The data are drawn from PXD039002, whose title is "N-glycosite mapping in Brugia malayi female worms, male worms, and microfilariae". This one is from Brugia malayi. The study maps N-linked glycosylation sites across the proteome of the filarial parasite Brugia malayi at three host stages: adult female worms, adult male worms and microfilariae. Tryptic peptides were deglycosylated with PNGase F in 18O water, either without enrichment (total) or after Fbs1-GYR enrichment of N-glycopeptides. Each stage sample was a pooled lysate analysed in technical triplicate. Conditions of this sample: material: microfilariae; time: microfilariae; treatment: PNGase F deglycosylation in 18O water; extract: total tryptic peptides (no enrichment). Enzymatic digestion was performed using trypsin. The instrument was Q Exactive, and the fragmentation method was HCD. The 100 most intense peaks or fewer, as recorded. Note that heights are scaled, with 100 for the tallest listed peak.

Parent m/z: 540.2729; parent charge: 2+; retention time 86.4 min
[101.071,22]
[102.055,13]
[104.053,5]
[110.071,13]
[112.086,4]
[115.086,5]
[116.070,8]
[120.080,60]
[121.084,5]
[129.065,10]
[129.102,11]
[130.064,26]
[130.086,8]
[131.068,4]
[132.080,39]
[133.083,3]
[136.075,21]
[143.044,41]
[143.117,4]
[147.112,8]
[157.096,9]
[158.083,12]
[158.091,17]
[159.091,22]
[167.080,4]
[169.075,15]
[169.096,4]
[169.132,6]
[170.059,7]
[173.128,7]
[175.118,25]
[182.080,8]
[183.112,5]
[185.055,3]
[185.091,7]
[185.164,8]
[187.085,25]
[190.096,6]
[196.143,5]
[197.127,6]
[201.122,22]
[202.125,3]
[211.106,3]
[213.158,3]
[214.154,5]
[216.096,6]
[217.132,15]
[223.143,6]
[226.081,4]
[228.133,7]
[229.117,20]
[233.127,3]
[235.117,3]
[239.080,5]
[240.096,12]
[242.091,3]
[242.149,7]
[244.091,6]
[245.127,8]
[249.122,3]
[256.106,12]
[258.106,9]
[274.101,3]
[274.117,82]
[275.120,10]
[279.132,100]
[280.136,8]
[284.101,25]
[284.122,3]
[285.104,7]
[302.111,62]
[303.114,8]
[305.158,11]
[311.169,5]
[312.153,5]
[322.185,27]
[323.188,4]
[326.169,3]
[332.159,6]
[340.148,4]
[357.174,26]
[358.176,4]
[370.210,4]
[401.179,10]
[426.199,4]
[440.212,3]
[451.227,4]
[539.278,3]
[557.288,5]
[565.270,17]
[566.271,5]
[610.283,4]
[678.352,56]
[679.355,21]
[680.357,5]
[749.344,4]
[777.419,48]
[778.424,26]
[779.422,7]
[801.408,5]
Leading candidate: VEQISPFPY (prob. 95%)
Precursor error: -2.1 ppm; From protein: 2-oxoglutarate dehydrogenase, mitochondrial (bma-ogdh-1, A0A0H5S5J7); Location: 931-939; Species: Brugia malayi; Peptide ends: one end was not made by the enzyme; Order not shown by the fragments: V1-E2
Fragment annotation:
279.132,y2
120.080,imm. F
357.174,b3
201.122,a2
101.071,imm. Q
136.075,imm. Y
229.117,b2
102.055,imm. E
280.136,y2 isotope
182.080,y1
332.159,int(SPF)
557.288,b5
801.408,b7
121.084,imm. F isotope
358.176,b3 isotope
610.283,y5
426.199,y3
340.148,b3-NH3
211.106,b2-H2O
202.125,a2 isotope
Probable second peptide in the scan: DWVLNEFR (2+, m/z 539.77): y1 175.118, b2 302.111, y2 322.185, b3 401.179, y3 451.227, y4 565.270, y5 678.352, y6 777.419